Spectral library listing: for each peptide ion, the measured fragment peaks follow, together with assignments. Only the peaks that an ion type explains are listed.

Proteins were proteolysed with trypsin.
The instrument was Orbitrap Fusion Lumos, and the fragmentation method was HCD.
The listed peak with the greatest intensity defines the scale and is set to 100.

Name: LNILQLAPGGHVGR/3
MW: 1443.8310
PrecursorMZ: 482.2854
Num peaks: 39
101.071 3 Imm-Q
110.071 3 Imm-H
141.102 3 int(AP-CO)
155.081 3 int(PG)
157.133 4 int(LA-CO)
169.097 2 int(AP)
175.119 4 y1
185.128 2 int(LA)
199.180 9 int(IL-CO)
200.139 12 a2
211.107 14 b2-NH3
214.155 8 int(LQ-CO)
227.175 4 int(IL)
228.134 77 b2
232.140 6 y2
234.637 3 y4^2
242.150 32 int(LQ)
291.659 5 y6^2
313.187 10 int(QLA)
324.192 3 b3-NH3
331.209 6 y3
340.185 72 y7^2
341.218 19 b3
349.161 4 int(PGGH)
355.234 17 int(ILQ)
375.704 11 y8^2
426.271 3 int(LQLA)
448.230 4 int(PGGHV)
454.302 3 b4
468.268 3 y4
525.289 7 y5
565.334 3 b5-NH3
582.310 21 y6
582.360 3 b5
662.338 4 y7-NH3
679.362 100 y7
750.400 31 y8
863.483 18 y9
991.542 3 y10
Probability correct: 0.99

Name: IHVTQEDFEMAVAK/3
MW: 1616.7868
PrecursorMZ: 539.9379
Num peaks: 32
101.071 8 Imm-Q
102.055 19 Imm-E
104.053 9 Imm-M
110.071 19 Imm-H
120.080 98 Imm-F
129.102 32 y1-H2O
130.086 13 y1-NH3
147.113 25 y1
200.139 16 y2-H2O
201.123 19 y2-NH3
218.150 39 y2
227.066 11 int(ED-H2O)
235.107 100 int(DF-CO)
245.076 8 int(ED)
249.123 18 int(FE-CO)
251.150 52 b2
263.102 13 int(DF)
277.118 18 int(FE)
302.153 13 int(MAV)
317.218 18 y3
332.127 11 int(EMA)
350.218 43 b3
388.255 24 y4
433.255 16 b4-H2O
451.266 17 b4
519.295 49 y5
561.314 12 b5-H2O
579.324 21 b5
648.337 44 y6
708.366 10 b6
795.405 22 y7
823.393 21 b7
Probability correct: 0.99